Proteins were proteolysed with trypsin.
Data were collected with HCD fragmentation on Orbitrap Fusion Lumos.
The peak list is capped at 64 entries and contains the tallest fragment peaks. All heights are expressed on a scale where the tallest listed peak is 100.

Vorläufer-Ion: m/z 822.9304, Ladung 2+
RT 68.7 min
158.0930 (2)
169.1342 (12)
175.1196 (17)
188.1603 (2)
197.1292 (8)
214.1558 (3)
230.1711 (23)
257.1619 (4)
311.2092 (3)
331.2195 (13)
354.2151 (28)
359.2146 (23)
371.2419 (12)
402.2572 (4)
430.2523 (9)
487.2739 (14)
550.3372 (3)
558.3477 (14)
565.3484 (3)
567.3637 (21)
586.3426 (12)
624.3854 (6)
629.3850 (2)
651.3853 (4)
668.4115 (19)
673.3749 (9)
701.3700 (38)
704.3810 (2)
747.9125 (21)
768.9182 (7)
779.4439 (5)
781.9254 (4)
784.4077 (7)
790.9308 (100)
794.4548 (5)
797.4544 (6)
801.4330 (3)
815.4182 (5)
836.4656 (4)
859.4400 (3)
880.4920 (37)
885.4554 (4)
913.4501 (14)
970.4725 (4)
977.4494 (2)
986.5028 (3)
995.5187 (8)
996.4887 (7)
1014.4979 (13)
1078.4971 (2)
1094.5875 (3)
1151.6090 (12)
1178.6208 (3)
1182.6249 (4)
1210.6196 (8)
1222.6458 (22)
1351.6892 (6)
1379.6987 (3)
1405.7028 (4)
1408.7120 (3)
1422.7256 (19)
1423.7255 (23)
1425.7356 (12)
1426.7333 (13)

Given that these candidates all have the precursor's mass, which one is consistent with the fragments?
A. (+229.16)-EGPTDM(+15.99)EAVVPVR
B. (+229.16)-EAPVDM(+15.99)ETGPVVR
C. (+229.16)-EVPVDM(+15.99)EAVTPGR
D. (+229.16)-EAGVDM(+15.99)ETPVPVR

D fits best.

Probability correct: 99%
Ions assigned: 158.0930 is y1-NH3, 175.1196 is y1, 230.1711 is intact tag, 257.1619 is y2-NH3, 331.2195 is a1, 354.2151 is y3-NH3, 359.2146 is b1, 371.2419 is y3, 402.2572 is a2, 430.2523 is b2, 487.2739 is b3, 550.3372 is y5-NH3, 558.3477 is a4, 567.3637 is y5, 586.3426 is b4, 651.3853 is y6-NH3, 668.4115 is y6, 673.3749 is a5, 701.3700 is b5, 779.4439 is y7-H2O, 784.4077 is b6-CH4SO, 790.9308 is prec-CH4SO^2+, 797.4544 is y7, 880.4920 is y8-CH4SO, 913.4501 is b7-CH4SO, 977.4494 is b7, 995.5187 is y9-CH4SO, 1014.4979 is b8-CH4SO, 1078.4971 is b8, 1094.5875 is y10-CH4SO, 1151.6090 is y11-CH4SO, 1210.6196 is b10-CH4SO, 1222.6458 is y12-CH4SO